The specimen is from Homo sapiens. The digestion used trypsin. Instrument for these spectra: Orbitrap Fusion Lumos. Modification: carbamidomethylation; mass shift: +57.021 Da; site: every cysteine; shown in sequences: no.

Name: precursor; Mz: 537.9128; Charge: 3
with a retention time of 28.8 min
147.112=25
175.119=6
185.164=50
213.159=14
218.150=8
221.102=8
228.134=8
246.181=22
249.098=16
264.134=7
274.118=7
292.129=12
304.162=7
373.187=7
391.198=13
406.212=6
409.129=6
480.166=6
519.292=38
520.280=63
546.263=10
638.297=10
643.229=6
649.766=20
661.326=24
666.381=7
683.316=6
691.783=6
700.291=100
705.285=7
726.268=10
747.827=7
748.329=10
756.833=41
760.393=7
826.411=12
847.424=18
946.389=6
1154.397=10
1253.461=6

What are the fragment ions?
y1 at 147.112, y2 at 246.181, y3 at 406.212, y5 at 638.297, y10^2 at 649.766, y11^2 at 700.291, y12^2 at 756.833, b2 at 213.159, y11-NH3^2 at 691.783, y12-H2O^2 at 747.827, a2 at 185.164, y12-H2O^2 M+1 at 748.329

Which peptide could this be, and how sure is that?
VLTNCRDDMTCVK
ID confidence: 0.99
Close rivals: none

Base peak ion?
The peak at m/z 700.291 belongs to y11^2, i.e. the last 11 residues (TNCRDDMTCVK), charge 2+.

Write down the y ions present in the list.
y1, y2, y3, y5, y10, y11 and y12.

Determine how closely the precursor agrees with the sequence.
The theoretical m/z is 537.9144, which gives an error of -3.0 ppm.

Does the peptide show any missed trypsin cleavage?
The number of missed sites is 1: after R6.